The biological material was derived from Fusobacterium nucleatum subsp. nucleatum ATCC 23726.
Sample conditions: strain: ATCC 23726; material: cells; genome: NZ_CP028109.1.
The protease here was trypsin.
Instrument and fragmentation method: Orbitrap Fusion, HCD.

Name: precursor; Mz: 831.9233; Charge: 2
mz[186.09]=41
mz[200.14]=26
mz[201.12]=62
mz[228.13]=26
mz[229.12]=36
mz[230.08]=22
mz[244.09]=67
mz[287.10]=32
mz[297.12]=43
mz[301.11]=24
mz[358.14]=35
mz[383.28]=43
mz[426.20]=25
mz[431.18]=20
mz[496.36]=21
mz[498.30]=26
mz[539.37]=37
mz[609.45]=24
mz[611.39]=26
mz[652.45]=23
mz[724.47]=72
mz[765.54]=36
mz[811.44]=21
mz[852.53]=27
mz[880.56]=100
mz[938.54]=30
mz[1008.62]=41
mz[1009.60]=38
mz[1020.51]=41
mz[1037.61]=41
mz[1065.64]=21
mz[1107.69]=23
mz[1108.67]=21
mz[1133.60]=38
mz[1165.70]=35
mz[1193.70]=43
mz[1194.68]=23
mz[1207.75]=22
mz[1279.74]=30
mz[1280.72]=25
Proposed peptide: DISDVINFIENEVR - good, 90%
Modified residues: none; Elemental formula: C72H115N19O26; Monoisotopic mass: 1661.8261 Da; Matched intensity: 14%; Cleavages seen: 4 of 13; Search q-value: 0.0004; Protein: Mg chelatase-like protein (comM, D5RF98)
Interpreted peaks: 1020.51 y8; 1133.60 y9; 229.12 b2; 431.18 b4; 201.12 a2